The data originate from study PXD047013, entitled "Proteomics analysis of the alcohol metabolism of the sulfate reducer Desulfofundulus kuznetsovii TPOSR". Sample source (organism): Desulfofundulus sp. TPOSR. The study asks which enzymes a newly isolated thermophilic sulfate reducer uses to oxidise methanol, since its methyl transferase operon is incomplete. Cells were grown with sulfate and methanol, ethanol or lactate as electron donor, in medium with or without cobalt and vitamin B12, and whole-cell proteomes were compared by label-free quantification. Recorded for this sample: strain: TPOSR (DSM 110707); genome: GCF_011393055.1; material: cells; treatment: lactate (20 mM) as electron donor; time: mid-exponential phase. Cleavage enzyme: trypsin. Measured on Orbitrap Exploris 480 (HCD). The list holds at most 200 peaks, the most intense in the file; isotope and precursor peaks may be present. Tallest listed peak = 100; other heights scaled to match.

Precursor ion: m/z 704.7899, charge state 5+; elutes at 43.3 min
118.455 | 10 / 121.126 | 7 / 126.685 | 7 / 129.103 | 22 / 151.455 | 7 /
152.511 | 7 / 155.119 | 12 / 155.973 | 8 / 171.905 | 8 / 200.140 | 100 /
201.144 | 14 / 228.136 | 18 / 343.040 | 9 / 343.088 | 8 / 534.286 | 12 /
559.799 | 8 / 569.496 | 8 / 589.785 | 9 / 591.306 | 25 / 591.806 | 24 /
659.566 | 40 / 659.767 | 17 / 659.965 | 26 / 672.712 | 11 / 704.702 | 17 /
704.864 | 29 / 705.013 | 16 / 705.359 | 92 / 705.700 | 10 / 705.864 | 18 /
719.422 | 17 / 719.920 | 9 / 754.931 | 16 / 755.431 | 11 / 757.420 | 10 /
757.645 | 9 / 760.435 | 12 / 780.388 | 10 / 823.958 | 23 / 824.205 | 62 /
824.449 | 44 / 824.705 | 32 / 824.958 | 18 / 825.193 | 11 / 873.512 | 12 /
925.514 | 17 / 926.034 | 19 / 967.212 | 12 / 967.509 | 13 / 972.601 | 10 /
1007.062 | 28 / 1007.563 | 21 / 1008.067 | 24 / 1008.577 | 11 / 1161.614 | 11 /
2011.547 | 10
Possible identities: {"NIPGIKPMSADGLNVYDLLAHNTLVITKDAVAR": "90%"}
Mods: none; Source protein: Large ribosomal subunit protein uL4 (rplD, A0A1M6G7V7); Residues: 169-201; Observed mass: 3518.913 Da
Matched peaks: 760.435 y7, 873.512 y8, 972.601 y9, 719.422 y13++, 754.931 y14++, 925.514 y17++, 1007.062 y18++, 228.136 b2, 591.306 b12++, 200.140 a2, 201.144 a2 iso1, 591.806 b12++ iso1, 719.920 y13++ iso1, 755.431 y14++ iso1, 1007.563 y18++ iso1, 1008.067 y18++ iso2